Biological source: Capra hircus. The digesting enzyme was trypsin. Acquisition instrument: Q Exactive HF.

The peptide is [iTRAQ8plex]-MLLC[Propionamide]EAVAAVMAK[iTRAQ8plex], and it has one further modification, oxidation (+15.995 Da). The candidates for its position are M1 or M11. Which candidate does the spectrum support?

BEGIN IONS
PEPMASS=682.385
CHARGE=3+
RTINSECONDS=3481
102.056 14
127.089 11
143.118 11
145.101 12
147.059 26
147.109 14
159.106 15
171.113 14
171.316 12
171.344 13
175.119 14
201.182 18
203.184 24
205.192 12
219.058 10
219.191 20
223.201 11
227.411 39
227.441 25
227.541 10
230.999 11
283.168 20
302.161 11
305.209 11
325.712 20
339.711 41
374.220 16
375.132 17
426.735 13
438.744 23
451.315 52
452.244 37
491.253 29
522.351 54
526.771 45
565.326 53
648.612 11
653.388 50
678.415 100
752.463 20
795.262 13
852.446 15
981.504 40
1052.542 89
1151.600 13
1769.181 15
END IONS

Site = M1; peptide = [iTRAQ8plex]-M[Oxidation]LLC[Propionamide]EAVAAVMAK[iTRAQ8plex]. What is seen for b2 at 565.326, b3 at 678.415 and b6 at 1052.542 fits M1 and does not fit M11.

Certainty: high, 90%
Peaks accounted for:
- 143.118: int(AV-CO)
- 171.113: int(AV)
- 305.209: intact tag
- 375.132: int(C[Propionamide]EA)
- 451.315: y1
- 452.244: b1
- 522.351: y2
- 565.326: b2
- 653.388: y3
- 678.415: b3
- 752.463: y4
- 852.446: b4
- 981.504: b5
- 1052.542: b6
- 1151.600: b7